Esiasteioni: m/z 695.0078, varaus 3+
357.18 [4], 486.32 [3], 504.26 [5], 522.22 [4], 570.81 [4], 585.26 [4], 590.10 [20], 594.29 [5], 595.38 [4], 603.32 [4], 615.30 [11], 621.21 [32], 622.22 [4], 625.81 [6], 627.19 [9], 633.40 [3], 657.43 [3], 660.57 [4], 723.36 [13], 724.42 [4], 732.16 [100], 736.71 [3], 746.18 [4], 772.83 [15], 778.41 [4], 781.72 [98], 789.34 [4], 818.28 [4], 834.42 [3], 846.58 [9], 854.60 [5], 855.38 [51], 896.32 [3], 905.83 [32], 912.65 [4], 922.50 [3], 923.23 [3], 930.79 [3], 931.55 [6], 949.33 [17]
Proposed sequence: DASTFVGRAPEQTESFVNK
Conf.: 99%
Runners-up: n/a
Elemental formula: C90H139N25O32 | Monoisotopic mass: 2082.0018 Da | Precursor mass error: -0.1 ppm | Explained intensity: 81% | Backbone bonds with an ion: 9 of 18 | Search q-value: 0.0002 | Species: Schizosaccharomyces pombe
Fragment matches:
mz,ion
357.18,b4-H2O
504.26,b5-H2O
522.22,b5
590.10,y10^2+
594.29,y5
603.32,b6-H2O
621.21,b6
622.22,b6 M+1
627.19,y17-H2O^3+
723.36,y6
724.42,y6 M+1
732.16,y13^2+
772.83,y14-NH3^2+ or y14-H2O^2+
781.72,y14^2+
834.42,b8
855.38,y15^2+
905.83,y16^2+
949.33,y17^2+

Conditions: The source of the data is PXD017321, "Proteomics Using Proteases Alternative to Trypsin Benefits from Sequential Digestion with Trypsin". Source organism: Schizosaccharomyces pombe OY26. The study compares proteases alternative to trypsin (elastase, AspN, GluC, chymotrypsin, proteinase K), alone or in sequential digestion with trypsin, for protein identification and sequence coverage in fission yeast whole cell lysates. The runs deposited here are replicate digests of one lysate with AspN or GluC. Experimental condition: strain: oy26; material: whole cell lysate; extract: in-gel digest with AspN. The proteins underwent Asp-N digestion. Acquired on LTQ Orbitrap Elite with CID. Fragments were measured at unit resolution, so match them within 0.5 m/z.